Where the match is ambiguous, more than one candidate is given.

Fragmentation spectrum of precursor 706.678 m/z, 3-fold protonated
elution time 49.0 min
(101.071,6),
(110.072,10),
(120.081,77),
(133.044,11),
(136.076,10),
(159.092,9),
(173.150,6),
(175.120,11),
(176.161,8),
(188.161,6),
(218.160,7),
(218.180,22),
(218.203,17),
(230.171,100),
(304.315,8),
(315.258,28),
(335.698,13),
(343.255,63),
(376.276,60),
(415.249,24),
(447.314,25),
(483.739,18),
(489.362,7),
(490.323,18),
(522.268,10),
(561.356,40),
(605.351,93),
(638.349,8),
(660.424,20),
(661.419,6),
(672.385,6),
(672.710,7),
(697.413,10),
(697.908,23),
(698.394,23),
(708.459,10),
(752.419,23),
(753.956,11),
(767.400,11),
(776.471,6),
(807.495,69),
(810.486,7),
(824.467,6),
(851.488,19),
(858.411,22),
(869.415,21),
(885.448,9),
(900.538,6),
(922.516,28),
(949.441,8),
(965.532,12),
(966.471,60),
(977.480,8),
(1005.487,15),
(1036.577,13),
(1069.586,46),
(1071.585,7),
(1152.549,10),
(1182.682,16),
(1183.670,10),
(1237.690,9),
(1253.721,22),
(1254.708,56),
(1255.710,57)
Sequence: [+229.1629]-GQPWC[+57.0215]FFPPSYPSYR, almost certain
Modified residues: a TMT 6/10/11-plex tag on the N-terminus and carbamidomethylation on C5; Calculated mass: 2117.0032 Da; Share of listed intensity explained: 31%; Cleavages seen: 8 of 14; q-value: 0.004; Organism: Rattus norvegicus; Measured neutral mass: 2117.012 Da; Residues the ladder does not order: G1-Q2, P3-W4, P9-Y11, P12-Y14
Explained peaks:
y1	175.120
y4	522.268
y7	869.415
y8	966.471
y8^2+	483.739
b2	415.249
b4	698.394
b5	858.411
b6	1005.487
b7	1152.549
y8-NH3	949.441
Q immonium	101.071
F immonium	120.081
C(cam) immonium	133.044
Y immonium	136.076
W immonium	159.092
tag ion	230.171

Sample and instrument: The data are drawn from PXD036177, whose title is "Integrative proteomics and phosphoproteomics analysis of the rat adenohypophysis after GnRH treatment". The sample under study is from Rattus norvegicus. Recorded for this sample: material: adenohypophysis; multiplexed conditions: negative control and GnRH (gonadorelin) treated. The protease used was trypsin. Instrument: Q Exactive HF, HCD.